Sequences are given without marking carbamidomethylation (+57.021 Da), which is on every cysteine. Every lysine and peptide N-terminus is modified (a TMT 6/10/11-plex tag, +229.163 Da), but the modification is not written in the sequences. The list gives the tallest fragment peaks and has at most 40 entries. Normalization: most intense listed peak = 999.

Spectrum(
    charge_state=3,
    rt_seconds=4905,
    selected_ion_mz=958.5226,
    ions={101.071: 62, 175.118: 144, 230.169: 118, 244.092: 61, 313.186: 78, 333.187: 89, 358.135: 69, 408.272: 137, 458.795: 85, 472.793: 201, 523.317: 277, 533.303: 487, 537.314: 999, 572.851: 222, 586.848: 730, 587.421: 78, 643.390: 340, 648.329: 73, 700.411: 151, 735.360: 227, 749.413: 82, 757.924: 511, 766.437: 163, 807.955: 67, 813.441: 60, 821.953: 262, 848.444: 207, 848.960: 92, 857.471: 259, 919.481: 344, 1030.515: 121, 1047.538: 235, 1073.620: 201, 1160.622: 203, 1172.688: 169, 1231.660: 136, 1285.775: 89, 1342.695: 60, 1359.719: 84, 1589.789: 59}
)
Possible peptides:
* KVEEEVINDQALQALSDSLGTR	0.99
Modifications: only the fixed ones; Error: -3.1 ppm; Intensity explained: 89%; Bonds covered: 18 of 21; Source protein: Calpastatin (Cast, P51125); Species: Mus musculus; Order taken from the database: V2-E3, S18-L19, G20-T21
Labelled peaks: 101.071 (imm Q), 175.118 (y1), 230.169 (tag ion), 244.092 (int(DQ)), 313.186 (int(QAL)), 333.187 (y3), 358.135 (int(NDQ)), 408.272 (b3^2), 472.793 (b4^2), 533.303 (y5), 537.314 (b5^2), 586.848 (b6^2), 587.421 (b1), 643.390 (b7^2), 648.329 (y6), 700.411 (b8^2), 735.360 (y7), 749.413 (b9-17^2), 757.924 (b9^2), 813.441 (b10-17^2), 821.953 (b10^2), 848.444 (y8), 848.960 (b11-17^2), 857.471 (b11^2), 919.481 (y9), 1030.515 (y10-17), 1047.538 (y10), 1073.620 (b5), 1160.622 (y11), 1172.688 (b6), 1231.660 (y12), 1285.775 (b7), 1342.695 (y13-17), 1359.719 (y13)

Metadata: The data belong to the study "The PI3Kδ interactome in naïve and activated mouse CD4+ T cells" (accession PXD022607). The sample was taken from Mus musculus. Conditions of this sample: material: CD4+ T cell blasts; extract: streptavidin affinity purification; mixed: p110δ-AviTag vs control pull-down, unstimulated vs TCR-stimulated. Proteolysis: trypsin. Precursors were fragmented using HCD; instrument: Q Exactive Plus.